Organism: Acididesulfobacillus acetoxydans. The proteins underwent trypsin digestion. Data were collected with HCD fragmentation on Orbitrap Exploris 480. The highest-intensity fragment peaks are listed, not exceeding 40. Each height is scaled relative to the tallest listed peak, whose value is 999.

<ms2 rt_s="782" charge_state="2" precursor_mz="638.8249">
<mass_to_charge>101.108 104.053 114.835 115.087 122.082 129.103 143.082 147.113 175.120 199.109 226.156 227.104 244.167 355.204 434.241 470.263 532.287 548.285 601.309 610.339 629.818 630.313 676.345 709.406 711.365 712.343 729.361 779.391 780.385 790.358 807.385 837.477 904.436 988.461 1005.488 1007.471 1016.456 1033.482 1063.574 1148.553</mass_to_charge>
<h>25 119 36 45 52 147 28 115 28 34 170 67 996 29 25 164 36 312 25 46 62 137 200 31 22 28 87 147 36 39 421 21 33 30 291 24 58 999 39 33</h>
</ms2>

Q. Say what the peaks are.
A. {"K immonium": 101.108, "M immonium": 104.053, "y1-H2O": 129.103, "y1": 147.113, "internal PE-CO": 199.109, "y2-H2O": 226.156, "internal PE": 227.104, "y2": 244.167, "y4": 470.263, "b4": 548.285, "y5": 601.309, "prec-H2O^2": 629.818, "prec-NH3^2": 630.313, "b5": 676.345, "y6-NH3": 712.343, "y6": 729.361, "a6": 779.391, "b6-NH3": 790.358, "b6": 807.385, "b7": 904.436, "a8": 1005.488, "b8-NH3": 1016.456, "b8": 1033.482}

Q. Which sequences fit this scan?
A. RIYDQMPEPK
How sure: confident, 99%
Other contenders: n/a

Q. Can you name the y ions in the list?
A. y1, y2, y4, y5 and y6.